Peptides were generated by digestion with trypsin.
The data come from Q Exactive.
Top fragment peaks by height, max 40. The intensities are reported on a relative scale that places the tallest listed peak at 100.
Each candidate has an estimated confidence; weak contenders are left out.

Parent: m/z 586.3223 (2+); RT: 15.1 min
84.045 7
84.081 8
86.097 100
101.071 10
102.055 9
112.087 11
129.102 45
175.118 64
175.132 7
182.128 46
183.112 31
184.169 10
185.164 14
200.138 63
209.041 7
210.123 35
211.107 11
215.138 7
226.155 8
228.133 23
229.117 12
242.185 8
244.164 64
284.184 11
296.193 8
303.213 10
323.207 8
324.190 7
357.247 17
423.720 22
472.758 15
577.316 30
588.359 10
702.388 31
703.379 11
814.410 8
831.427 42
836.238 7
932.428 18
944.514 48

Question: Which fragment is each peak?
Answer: 175.118: y1 +R, 303.213: y2 +K, 702.388: y6, 831.427: y7 +E, 944.514: y8 +I, 472.758: y8(2+), 228.133: b2 +QV, 814.410: y7-NH3, 210.123: b2-H2O, 211.107: b2-NH3, 323.207: b3-H2O, 324.190: b3-NH3, 101.071: a1, 200.138: a2, 577.316: precursor-H2O(2+), 84.045: immonium E-H2O, 84.081: immonium K-NH3, 86.097: immonium L/I, 102.055: immonium E, 112.087: immonium R-NH3

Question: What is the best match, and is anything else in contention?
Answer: QVIEDNAVKR 99%

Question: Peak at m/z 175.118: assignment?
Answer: m/z 175.118 = y1; the last residue (R), charge 1+.

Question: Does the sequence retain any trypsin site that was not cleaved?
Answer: It contains 1, located after K9.

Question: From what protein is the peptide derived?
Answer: Phenylalanine--tRNA ligase alpha subunit (pheS, A0A0K2G826), residues 176 to 185.